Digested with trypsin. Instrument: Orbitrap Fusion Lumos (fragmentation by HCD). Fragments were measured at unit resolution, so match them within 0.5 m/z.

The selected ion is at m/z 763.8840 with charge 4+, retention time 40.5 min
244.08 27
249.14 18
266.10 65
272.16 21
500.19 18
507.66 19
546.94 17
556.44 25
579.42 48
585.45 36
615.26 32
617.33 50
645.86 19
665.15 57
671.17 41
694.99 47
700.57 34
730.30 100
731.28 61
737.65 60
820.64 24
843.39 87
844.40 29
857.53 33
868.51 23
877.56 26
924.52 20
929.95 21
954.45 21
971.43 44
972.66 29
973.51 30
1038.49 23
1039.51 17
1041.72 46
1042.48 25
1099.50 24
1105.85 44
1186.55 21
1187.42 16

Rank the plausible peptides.
HQPPPIRNLHQSNFSLSGAQIDDNNPR (high, 99%)

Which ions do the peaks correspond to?
272.16 -> y2; 500.19 -> y4; 615.26 -> y5; 730.30 -> y6; 843.39 -> y7; 971.43 -> y8; 1042.48 -> y9; 1099.50 -> y10; 1186.55 -> y11; 929.95 -> y25^3; 266.10 -> b2; 556.44 -> b14^3; 877.56 -> b15^2; 585.45 -> b15^3; 671.17 -> b18^3; 1041.72 -> b19^2; 694.99 -> b19^3; 1105.85 -> b20^2; 737.65 -> b20^3; 954.45 -> y8-17; 249.14 -> b2-17; 731.28 -> y6+i; 844.40 -> y7+i; 1187.42 -> y11+i

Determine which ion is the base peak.
m/z 730.30 is due to y6, that is, the last 6 residues (DDNNPR), charge 1+.